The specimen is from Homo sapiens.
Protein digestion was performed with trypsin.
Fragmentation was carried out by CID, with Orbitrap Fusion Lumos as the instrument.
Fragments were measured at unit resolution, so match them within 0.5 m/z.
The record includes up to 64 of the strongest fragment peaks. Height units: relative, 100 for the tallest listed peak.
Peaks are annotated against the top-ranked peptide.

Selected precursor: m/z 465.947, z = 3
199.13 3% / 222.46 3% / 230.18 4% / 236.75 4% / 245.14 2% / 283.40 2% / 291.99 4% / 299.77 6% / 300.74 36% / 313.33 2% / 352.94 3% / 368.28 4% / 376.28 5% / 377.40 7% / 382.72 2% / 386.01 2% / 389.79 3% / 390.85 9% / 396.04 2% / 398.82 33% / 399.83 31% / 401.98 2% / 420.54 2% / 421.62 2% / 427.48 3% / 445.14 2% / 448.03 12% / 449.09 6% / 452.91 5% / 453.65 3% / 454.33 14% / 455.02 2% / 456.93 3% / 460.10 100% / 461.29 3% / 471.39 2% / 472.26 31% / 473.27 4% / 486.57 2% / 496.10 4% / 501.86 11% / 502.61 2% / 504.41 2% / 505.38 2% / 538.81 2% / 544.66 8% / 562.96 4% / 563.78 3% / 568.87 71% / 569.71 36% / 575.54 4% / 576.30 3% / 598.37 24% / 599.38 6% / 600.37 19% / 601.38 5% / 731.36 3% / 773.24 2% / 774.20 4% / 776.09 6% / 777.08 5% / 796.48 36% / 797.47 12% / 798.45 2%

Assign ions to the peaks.
precursor-H2O 3+ = 460.10, b3 2+ = 300.74, y7 = 796.48, y7 2+ = 398.82, b2 = 472.26, y5 = 598.37, b3 = 600.37, b2-H2O or y8-NH3 2+ = 454.33, y7 isotope = 797.47, b6 2+ = 448.03, b5-H2O 2+ = 390.85, y5 isotope = 599.38, y5 2+ = 299.77, b3 isotope = 601.38, b2 isotope = 473.27

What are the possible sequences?
NK(tmt)QPTPVNIR, 90%